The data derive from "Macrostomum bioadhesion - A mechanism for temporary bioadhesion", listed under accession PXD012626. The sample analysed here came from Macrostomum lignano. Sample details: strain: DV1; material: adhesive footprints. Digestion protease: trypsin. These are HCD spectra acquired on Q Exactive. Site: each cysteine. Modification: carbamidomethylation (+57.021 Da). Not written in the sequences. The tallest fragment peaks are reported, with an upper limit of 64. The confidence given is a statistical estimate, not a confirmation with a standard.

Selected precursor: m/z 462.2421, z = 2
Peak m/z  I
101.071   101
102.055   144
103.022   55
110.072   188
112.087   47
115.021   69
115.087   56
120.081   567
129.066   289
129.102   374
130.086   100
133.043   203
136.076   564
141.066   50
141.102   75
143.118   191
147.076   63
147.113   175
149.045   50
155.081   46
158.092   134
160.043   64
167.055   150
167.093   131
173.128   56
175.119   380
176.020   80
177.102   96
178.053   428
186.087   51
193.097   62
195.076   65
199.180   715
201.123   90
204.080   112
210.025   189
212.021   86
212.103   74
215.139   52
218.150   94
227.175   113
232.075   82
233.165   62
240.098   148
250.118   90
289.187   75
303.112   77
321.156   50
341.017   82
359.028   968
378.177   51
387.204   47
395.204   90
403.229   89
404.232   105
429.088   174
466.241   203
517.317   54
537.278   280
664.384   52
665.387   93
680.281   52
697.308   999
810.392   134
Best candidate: IICAAGYR, 99%
PTMs: only the fixed ones | Elemental formula: C40H66N12O11S | Precursor error: +0.2 ppm | Matched intensity: 39% | Cleavages seen: 6 of 7 | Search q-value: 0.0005 | Order taken from the database: G6-Y7
Assigned peaks:
| m/z | ion |
|---|---|
| 175.119 | y1 |
| 395.204 | y3 |
| 466.241 | y4 |
| 537.278 | y5 |
| 697.308 | y6 |
| 810.392 | y7 |
| 227.175 | b2 |
| 387.204 | b3 |
| 158.092 | y1-17 |
| 321.156 | y2-17 |
| 378.177 | y3-17 |
| 680.281 | y6-17 |
| 199.180 | a2 |
| 303.112 | internal-CAA |
| 112.087 | imm(R-17) |
| 133.043 | imm(C(cam)) |
| 136.076 | imm(Y) |